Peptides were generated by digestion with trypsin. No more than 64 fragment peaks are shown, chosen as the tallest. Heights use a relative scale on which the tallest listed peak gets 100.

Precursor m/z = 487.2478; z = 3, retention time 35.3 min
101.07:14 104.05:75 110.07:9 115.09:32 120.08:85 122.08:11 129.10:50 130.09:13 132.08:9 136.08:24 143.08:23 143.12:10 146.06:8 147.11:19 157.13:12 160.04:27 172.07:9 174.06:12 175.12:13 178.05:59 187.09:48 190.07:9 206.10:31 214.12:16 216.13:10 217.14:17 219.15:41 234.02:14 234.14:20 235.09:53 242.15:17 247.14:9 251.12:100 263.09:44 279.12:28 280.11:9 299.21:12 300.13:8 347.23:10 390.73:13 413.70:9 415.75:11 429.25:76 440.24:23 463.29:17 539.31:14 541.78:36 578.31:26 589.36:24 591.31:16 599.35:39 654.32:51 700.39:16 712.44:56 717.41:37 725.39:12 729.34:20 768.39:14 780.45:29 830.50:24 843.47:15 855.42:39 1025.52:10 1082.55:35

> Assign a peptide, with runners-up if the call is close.
MFVGGLSW(+3.99)DTSKK [very likely]

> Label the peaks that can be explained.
[(147.11, "y1 +K"), (463.29, "y4 +TSK"), (578.31, "y5 +D"), (768.39, "y6 +W(+3.99)"), (855.42, "y7 +S"), (1025.52, "y9 +GL"), (1082.55, "y10 +G"), (541.78, "y10++"), (591.31, "y11++ +V"), (279.12, "b2 +MF"), (129.10, "y1-H2O"), (130.09, "y1-NH3"), (251.12, "a2"), (214.12, "int. VGG"), (104.05, "M immonium"), (120.08, "F immonium")]

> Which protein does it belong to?
Heterogeneous nuclear ribonucleoprotein A/B (HNRNPAB, Q99729), residues 71 to 83.

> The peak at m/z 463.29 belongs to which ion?
m/z 463.29 = y4; the last 4 residues (TSKK), charge 1+.

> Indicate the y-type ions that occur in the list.
y1, y4, y5, y6, y7, y9, y10 and y11.